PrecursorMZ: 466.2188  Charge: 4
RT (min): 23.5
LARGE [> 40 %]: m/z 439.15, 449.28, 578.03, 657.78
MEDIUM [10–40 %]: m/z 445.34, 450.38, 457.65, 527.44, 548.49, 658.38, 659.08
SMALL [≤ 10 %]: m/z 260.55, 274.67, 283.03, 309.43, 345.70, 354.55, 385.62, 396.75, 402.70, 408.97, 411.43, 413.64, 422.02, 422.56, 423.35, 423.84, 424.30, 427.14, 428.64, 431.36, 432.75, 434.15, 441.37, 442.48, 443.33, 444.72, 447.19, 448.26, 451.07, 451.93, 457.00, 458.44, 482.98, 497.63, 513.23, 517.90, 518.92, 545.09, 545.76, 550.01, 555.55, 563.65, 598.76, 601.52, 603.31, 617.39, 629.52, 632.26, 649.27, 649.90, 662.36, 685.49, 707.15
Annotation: y9++ (527.44), y10++ (578.03), y11++ (657.78), y11+++ (439.15), b2+ (449.28), b3+ (548.49)
Top candidate: [+304.2071]-SGVC[+57.0215]TC[+57.0215]AHGC[+57.0215]VHGR
Conf.: 0.95
Modified residues: a TMTpro tag on the N-terminus, carbamidomethylation on C4, carbamidomethylation on C6 and carbamidomethylation on C10; Error: -0.3 ppm; Intensity explained: 55%; Bond coverage: 4 of 13; Protein match: E3 ubiquitin-protein ligase RNFT1 (Rnft1, Q9DCN7); Measured neutral mass: 1860.846 Da; Order not shown by the fragments: S1-G2, C6-R14

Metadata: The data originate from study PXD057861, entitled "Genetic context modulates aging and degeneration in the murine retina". The specimen is from Mus musculus. Recorded for this sample: material: retina; mixed conditions: nine mouse strains at 4, 12 and 18 months, both sexes, plus pooled carrier channel. Digestion was done with trypsin. Peptides were fragmented with CID and the spectra were recorded on Orbitrap Eclipse. MS2 resolution: low (0.5 m/z tolerance).